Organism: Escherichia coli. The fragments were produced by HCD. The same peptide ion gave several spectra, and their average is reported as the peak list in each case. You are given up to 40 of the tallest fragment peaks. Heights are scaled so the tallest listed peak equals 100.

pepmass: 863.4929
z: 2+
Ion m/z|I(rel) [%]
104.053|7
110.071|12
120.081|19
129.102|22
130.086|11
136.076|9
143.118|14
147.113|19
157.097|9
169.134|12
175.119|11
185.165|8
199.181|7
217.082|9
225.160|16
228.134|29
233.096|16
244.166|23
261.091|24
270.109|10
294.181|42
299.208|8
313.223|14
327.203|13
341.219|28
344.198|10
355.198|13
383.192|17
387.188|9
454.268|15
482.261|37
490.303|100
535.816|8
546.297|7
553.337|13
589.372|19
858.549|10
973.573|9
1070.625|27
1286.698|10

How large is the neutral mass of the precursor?
Subtract 1.00728 from the m/z and multiply the result by 2: 1724.971 Da.

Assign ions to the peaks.
147.113 y1+, 294.181 y2+, 490.303 y4+, 589.372 y5+, 858.549 y8+, 973.573 y9+, 1070.625 y10+, 535.816 y10++, 1286.698 y12+, 341.219 b4+, 129.102 y1-H2O+, 130.086 y1-NH3+, 143.118 a2+, 313.223 a4+, 157.097 internal GV, 217.082 internal DT, 228.134 internal GVA, 270.109 internal PN(deam)G, 327.203 internal GVAV, 344.198 internal PVF, 383.192 internal PN(deam)GL, 387.188 internal AVDT, 482.261 internal PN(deam)GLV, 120.081 F immonium

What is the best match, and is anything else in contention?
IGVAVDTPN(deam)GLVVPVFK
Posterior probability: 0.99
Next best: none found

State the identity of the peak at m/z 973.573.
m/z 973.573 is y9+: the last 9 residues (NGLVVPVFK), charge 1+.

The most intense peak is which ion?
The m/z 490.303 peak is y4+, meaning the last 4 residues (PVFK), charge 1+.

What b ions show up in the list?
b4.